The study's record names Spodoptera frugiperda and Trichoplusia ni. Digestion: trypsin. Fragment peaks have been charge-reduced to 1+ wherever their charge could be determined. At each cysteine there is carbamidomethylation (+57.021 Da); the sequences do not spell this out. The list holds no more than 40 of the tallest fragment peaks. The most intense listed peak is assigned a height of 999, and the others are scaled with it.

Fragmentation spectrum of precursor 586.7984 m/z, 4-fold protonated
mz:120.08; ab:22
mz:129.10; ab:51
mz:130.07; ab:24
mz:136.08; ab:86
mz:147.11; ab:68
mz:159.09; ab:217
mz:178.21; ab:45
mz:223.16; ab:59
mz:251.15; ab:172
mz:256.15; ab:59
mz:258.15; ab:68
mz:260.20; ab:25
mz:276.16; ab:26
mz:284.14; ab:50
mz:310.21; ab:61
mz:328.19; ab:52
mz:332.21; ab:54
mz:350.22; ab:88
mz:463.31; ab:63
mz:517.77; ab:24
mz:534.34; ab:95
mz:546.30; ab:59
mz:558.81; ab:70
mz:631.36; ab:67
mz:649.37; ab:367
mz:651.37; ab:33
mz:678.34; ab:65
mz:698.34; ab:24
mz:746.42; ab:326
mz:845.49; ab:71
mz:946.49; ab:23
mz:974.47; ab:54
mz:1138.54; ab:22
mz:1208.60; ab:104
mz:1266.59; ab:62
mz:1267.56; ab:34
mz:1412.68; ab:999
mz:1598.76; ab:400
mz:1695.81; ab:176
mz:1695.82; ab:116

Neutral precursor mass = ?
The m/z less the proton mass (1.00728), all multiplied by 4, is 2343.164 Da.

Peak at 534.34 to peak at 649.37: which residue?
The spacing of 115.03 matches aspartate (D), whose residue mass is 115.03.

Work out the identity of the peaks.
120.08 (imm(F)) | 129.10 (y1-H2O) | 136.08 (imm(Y)) | 147.11 (y1) | 159.09 (imm(W)) | 223.16 (a2) | 251.15 (b2) | 256.15 (int(PW-CO)) | 258.15 (y2-H2O) | 276.16 (y2) | 284.14 (int(PW)) | 332.21 (b3-H2O) | 350.22 (b3) | 463.31 (b4) | 534.34 (b5) | 631.36 (b6-H2O) | 649.37 (b6) | 678.34 (y11 2+) | 698.34 (y12-NH3 2+) | 746.42 (b7) | 1208.60 (y10) | 1412.68 (y12) | 1598.76 (y13) | 1695.81 (y14)

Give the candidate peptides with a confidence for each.
HLVLADPWGFTERPTNAYEK 0.99

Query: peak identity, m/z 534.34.
m/z 534.34: b5, the first 5 residues (HLVLA), charge 1+.